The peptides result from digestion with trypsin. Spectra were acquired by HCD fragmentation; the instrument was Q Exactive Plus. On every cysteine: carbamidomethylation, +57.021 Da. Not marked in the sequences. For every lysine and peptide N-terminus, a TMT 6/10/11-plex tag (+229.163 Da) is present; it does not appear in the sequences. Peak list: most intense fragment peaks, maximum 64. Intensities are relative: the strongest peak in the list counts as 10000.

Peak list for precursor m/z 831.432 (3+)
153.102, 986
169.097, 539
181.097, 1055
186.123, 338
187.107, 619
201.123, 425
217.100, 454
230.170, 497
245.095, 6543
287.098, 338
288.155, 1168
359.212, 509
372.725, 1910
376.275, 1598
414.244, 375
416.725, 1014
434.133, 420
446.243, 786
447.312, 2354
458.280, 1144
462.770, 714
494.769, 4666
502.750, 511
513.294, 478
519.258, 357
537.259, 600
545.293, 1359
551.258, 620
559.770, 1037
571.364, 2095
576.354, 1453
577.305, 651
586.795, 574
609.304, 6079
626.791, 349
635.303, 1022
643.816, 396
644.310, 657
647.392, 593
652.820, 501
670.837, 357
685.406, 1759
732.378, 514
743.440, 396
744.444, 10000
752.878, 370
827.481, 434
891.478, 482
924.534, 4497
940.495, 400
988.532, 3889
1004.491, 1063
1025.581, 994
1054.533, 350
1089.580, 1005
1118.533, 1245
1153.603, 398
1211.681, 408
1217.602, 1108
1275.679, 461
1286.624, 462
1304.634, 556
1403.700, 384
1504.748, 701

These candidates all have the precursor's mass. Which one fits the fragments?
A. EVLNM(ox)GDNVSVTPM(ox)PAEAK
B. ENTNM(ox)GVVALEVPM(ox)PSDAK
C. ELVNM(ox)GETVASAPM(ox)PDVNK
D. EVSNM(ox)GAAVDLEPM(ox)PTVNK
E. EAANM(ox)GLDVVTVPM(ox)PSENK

A fits best. Per candidate, the matched b and y ions number 23 for A, 6 for B, 4 for C, 3 for D and 2 for E.

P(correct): 0.99
Interpreted peaks: 744.444 y5, 245.095 internal-PM(ox), 494.769 y7^2, 924.534 y7-CH4SO, 988.532 y7, 447.312 y2, 571.364 b3, 372.725 y5^2, 685.406 b4, 376.275 y1, 576.354 y3, 545.293 y8^2, 1118.533 b8, 288.155 internal-SVT, 458.280 b2, 1217.602 b9, 1004.491 b7, 1089.580 y8, 1025.581 y8-CH4SO, 446.243 y6^2, 462.770 y7-CH4SO^2, 1504.748 b12, 187.107 internal-VS, 647.392 y4, 1304.634 b10, 169.097 internal-PA, 359.212 b1, 230.170 intact tag, 891.478 y6, 513.294 y8-CH4SO^2, 1286.624 b10-H2O, 1275.679 y10, 217.100 internal-PM(ox)-CO, 827.481 y6-CH4SO, 201.123 internal-VT, 434.133 internal-NM(ox)GD, 1211.681 y10-CH4SO, 940.495 b7-CH4SO, 1153.603 b9-CH4SO, 1403.700 b11, 414.244 y6-CH4SO^2, 1054.533 b8-CH4SO, 287.098 internal-GDN